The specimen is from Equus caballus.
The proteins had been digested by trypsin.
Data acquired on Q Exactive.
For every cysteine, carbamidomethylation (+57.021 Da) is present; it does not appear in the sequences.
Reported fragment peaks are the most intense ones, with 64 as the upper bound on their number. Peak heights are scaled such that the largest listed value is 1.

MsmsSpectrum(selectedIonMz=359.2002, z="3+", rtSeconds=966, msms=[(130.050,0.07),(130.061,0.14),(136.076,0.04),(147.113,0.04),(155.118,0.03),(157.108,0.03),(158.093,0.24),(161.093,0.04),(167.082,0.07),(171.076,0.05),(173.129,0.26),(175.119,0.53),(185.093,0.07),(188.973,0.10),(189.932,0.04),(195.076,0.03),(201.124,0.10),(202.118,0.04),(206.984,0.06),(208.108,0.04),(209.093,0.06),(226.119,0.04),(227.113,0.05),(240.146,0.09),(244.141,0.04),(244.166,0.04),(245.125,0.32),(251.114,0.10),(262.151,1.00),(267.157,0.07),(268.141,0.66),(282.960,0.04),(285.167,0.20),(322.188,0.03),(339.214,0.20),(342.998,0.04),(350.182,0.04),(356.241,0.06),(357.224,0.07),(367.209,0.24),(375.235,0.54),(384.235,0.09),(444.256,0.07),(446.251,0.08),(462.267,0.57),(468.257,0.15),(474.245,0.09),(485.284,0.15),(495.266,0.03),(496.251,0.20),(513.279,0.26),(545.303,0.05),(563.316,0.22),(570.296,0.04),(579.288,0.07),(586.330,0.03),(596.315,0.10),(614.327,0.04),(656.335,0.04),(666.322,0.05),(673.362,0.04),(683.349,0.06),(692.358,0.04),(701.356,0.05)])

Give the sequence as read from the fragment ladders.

With m/z 359.2002 and charge 3+, the precursor has a neutral mass of 1074.579 Da.

Series: y; read from: C-terminus; start: water plus a proton (19.018):
y1 175.119: +156.101 = R
y2 262.151: +87.032 = S
y3 375.235: +113.084 = L/I
y4 462.267: +87.032 = S
y5 563.316: +101.049 = T
y6 692.358: +129.042 = E
MH+ - last y ion: 383.23 = a gap of unknown composition

b fragments, read from the N-terminus, starting with one proton (1.007):
b2 285.167: +284.160 = tentatively Q + R, order unknown
b3 384.235: +99.068 = V
b4 513.279: +129.044 = E
b5 614.327: +101.048 = T
b6 701.356: +87.029 = S
Last b ion to whole peptide (MH+, less water): 356.22 = a gap of unknown composition

What the steps support is [284.160]VETSLSR; they leave the rest open. L = Leu or Ile.

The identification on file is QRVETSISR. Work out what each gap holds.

- QR: calculated 284.160, observed 284.160
Calculated mass 1074.578 Da; observed 1074.579 Da.

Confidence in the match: 99%
Fragment assignments: [(175.119, "y1"), (262.151, "y2"), (375.235, "y3"), (462.267, "y4"), (563.316, "y5"), (692.358, "y6"), (285.167, "b2"), (384.235, "b3"), (513.279, "b4"), (614.327, "b5"), (701.356, "b6"), (157.108, "y1-H2O"), (158.093, "y1-NH3"), (244.141, "y2-H2O"), (245.125, "y2-NH3"), (357.224, "y3-H2O"), (444.256, "y4-H2O"), (545.303, "y5-H2O"), (267.157, "b2-H2O"), (268.141, "b2-NH3"), (367.209, "b3-NH3"), (495.266, "b4-H2O"), (496.251, "b4-NH3"), (596.315, "b5-H2O"), (683.349, "b6-H2O"), (356.241, "a3"), (485.284, "a4"), (586.330, "a5"), (673.362, "a6"), (173.129, "internal SI-CO"), (201.124, "internal SI")]